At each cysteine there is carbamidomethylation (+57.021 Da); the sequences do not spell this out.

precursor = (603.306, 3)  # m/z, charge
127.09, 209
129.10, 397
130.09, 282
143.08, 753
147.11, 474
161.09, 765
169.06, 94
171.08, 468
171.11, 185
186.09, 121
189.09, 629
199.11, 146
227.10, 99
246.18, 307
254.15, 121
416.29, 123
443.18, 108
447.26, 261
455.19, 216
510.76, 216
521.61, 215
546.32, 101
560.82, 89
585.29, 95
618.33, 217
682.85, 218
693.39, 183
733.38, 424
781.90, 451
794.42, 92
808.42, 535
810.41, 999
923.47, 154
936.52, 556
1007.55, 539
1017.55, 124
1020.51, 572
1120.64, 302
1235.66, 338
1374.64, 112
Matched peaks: y1 at 147.11 | y2 at 246.18 | y4 at 416.29 | y6 at 693.39 | y7 at 808.42 | y8 at 936.52 | y9 at 1007.55 | y10 at 1120.64 | y10 2+ at 560.82 | y11 at 1235.66 | y11 2+ at 618.33 | y12 2+ at 682.85 | y13 2+ at 733.38 | y14 2+ at 781.90 | y14 3+ at 521.61 | y15 2+ at 810.41 | b2 at 189.09 | y1-H2O at 129.10 | y1-NH3 at 130.09 | b2-H2O at 171.08 | a2 at 161.09 | int(GL) at 171.11 | int(PT) at 199.11 | int(PTED) at 443.18
Top candidate: STGPTEDLAKDNYGLVK - 99%
Modifications: none; Matched intensity: 73%; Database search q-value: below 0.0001; Protein match: Aspartate--tRNA ligase, cytoplasmic (SMACR_00193, A0A8S9A0Y6); Position in protein: 67-83; Stretches of unproven order: S1-T2, N12-Y13, G14-L15

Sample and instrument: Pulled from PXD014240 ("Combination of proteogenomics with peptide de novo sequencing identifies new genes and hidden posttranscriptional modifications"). The sample derives from Sordaria macrospora. Sample conditions: strain: R19027 (wild type); genotype: wild type; genome: PRJNA391581; material: mycelium; time: 7 days; medium: BMM liquid medium; method: trypsin digestion, pH 8. Peptides were produced with trypsin as the protease.